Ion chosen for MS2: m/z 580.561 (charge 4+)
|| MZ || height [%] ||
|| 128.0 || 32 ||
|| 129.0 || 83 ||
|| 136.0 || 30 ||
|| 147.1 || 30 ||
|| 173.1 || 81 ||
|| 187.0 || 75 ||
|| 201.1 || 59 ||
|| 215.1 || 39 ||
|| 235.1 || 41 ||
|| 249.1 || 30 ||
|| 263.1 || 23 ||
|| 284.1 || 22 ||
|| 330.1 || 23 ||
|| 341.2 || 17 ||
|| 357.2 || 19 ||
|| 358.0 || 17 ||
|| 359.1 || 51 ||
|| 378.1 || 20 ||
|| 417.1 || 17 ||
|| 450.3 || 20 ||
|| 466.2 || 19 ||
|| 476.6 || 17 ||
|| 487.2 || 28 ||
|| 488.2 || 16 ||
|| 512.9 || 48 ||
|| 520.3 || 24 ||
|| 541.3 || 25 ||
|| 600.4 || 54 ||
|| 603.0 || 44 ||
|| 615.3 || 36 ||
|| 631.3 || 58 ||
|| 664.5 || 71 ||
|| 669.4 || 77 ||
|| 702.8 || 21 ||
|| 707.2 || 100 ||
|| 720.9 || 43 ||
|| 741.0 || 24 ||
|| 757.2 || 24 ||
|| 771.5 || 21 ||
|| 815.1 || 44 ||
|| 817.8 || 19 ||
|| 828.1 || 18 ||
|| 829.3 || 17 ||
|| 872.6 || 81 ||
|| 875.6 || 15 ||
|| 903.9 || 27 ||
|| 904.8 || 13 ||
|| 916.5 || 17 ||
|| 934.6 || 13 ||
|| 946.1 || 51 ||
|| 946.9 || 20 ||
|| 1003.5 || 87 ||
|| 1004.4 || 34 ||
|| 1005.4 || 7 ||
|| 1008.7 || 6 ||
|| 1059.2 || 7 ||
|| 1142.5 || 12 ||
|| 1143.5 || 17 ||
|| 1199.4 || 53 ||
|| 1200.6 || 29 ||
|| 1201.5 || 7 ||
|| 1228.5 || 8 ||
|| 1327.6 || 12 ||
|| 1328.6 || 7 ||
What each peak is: 359.1 y3 | 487.2 y4 | 615.3 y5 | 916.5 y8 | 1142.5 y10 | 1199.4 y11 | 600.4 y11++ | 1327.6 y12 | 664.5 y12++ | 720.9 y13++ | 771.5 y14++ | 815.1 y15++ | 872.6 y16++ | 946.1 y17++ | 631.3 y17+++ | 1003.5 y18++ | 669.4 y18+++ | 707.2 y19+++ | 741.0 y20+++ | 201.1 b2 | 702.8 b13++ | 341.2 y3-H2O | 173.1 a2 | 1200.6 y11 M+1 | 1328.6 y12 M+1
Hits:
1) VTLDFDSTLKGPETTVQKPSR | very strong
Backbone bonds with an ion: 15 of 20; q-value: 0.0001

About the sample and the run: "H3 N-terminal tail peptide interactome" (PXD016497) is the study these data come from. Taxonomy: Xenopus laevis. Sample details: material: egg extract; extract: biotinylated H3.3 N-terminal tail peptide pull-down, streptavidin beads. Digested with trypsin. Spectra were recorded on Orbitrap Fusion using HCD fragmentation. Fragment tolerance: 0.5 m/z.